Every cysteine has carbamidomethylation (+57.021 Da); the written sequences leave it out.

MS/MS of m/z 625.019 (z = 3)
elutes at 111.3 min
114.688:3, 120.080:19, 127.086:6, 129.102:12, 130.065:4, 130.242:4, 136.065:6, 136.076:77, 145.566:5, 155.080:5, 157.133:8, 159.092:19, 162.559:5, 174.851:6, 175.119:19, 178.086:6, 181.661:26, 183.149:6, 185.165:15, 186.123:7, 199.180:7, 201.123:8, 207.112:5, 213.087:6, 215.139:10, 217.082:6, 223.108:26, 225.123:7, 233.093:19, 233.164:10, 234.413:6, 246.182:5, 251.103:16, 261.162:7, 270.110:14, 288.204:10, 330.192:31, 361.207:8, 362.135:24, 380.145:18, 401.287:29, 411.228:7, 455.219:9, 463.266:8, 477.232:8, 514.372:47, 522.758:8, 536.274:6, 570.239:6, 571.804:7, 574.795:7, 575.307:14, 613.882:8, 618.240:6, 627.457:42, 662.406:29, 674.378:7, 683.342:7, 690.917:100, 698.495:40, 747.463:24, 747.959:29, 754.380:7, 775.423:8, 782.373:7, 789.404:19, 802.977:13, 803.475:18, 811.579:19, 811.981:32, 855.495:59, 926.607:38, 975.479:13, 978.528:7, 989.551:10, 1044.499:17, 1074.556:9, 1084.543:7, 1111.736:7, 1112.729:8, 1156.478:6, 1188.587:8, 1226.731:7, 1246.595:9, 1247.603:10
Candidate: YSELGPDGKDLAILLLR
How sure: 99%
Mods: none
Calculated mass: 1872.0357 Da
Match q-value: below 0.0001
From protein: Intracellular chorismate mutase (Rv0948c, P9WIC1)
Location: 81-97
Order not fixed by the main ion series: G8-K9
Fragment annotation:
175.119: y1
288.204: y2
401.287: y3
514.372: y4
627.457: y5
698.495: y6
811.579: y7
926.607: y8
1111.736: y10
613.882: y11^2
662.406: y12^2
690.917: y13^2
747.463: y14^2
811.981: y15^2
855.495: y16^2
251.103: b2
380.145: b3
1246.595: b12
802.977: y15-H2O^2
803.475: y15-NH3^2
233.093: b2-H2O
362.135: b3-H2O
223.108: a2
127.086: internal GP-CO
155.080: internal GP
186.123: internal GK
213.087: internal PD
217.082: internal SE
270.110: internal GPD
136.076: Imm-Y
747.959: y14^2 13C
1112.729: y10 13C
1247.603: b12 13C

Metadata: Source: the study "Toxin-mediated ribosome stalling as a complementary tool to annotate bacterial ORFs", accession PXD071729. Derived from Mycobacterium tuberculosis H37Rv. Protease for the digest: trypsin. Instrument: Orbitrap Eclipse.